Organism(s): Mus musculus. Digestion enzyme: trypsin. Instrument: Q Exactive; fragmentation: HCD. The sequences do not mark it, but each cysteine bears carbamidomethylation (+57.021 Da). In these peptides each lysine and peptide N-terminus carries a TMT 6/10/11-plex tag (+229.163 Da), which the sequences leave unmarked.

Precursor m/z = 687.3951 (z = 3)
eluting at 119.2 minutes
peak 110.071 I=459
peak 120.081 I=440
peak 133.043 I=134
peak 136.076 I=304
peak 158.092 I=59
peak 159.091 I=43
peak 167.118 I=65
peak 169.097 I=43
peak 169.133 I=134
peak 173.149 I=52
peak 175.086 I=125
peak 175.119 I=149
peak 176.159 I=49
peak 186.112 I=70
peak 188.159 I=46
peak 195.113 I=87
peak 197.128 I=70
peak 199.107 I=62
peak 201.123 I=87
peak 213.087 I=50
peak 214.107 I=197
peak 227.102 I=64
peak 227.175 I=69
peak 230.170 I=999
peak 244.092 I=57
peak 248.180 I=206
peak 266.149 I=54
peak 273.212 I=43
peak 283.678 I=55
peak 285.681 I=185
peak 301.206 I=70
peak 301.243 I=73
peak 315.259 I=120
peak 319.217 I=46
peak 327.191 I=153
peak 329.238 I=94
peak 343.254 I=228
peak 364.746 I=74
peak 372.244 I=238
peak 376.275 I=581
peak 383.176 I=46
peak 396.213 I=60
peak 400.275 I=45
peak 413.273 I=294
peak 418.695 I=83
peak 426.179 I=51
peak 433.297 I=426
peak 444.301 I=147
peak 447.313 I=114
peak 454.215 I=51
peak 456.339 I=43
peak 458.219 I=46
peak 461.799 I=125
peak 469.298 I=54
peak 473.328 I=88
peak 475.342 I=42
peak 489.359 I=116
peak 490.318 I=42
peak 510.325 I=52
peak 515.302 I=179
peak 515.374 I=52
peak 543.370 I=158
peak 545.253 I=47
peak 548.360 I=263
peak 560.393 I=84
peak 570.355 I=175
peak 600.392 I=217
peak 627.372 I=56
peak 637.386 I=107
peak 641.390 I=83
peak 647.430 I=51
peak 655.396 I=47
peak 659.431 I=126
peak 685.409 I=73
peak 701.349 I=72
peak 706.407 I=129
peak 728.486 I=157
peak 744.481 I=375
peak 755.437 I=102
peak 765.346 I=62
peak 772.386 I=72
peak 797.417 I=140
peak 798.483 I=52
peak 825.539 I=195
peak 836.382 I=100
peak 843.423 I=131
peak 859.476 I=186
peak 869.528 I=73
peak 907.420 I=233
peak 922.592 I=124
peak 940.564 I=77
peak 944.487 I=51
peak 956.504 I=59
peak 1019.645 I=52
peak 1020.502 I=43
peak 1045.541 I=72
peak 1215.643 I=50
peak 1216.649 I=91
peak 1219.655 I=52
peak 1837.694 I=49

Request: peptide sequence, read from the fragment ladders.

Precursor m/z 687.3951, charge 3+, neutral mass 2059.163 Da.

Reading from the C-terminal end, the y series starts at water plus a proton (19.018):
y1 376.275: +357.257 = K(+229.16)
y2 489.359: +113.084 = L/I
y3 560.393: +71.034 = A
y5 728.486: +168.093 = a gap that could be A + P
y6 825.539: +97.053 = P
y7 922.592: +97.053 = P
y8 1019.645: +97.053 = P
Whole peptide (MH+) minus the last y ion: 1040.53 = an unresolved gap

b ions in order from the N-terminus, measured from a proton (1.007):
b1 301.206: +300.199 = A with the terminal +229.16
b2 372.244: +71.038 = A
b3 469.298: +97.054 = P
b5 637.386: +168.088 = a gap that could be A + P
b6 797.417: +160.031 = C(+57.02)
b7 944.487: +147.070 = F

Across the two ladders, b 944.487 to the complement of y 1019.645: 97.05 = P

So far the sequence reads AAP{168.088}CFPPPP{168.093}ALK, with masses in place of the unread parts. Any L could be I.

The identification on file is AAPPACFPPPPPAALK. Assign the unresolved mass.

Gap 168.088 -> PA (168.090)
Gap 168.093 -> PA (168.090)
The whole peptide comes to 2059.169 Da, against 2059.163 measured.

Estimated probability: 0.99
Matched peaks:
F immonium: 120.081
C(cam) immonium: 133.043
intact tag: 230.170
internal-APP: 266.149
a_1: 273.212
b_1: 301.206
y_5²⁺: 364.746
b_2: 372.244
y_1: 376.275
y_6²⁺: 413.273
internal-PPAC: 426.179
y_7²⁺: 461.799
b_3: 469.298
y_2: 489.359
y_8²⁺: 510.325
y_3-NH3: 543.370
y_3: 560.393
b_5: 637.386
y_5: 728.486
b_6: 797.417
y_6: 825.539
y_7: 922.592
b_7: 944.487
y_8: 1019.645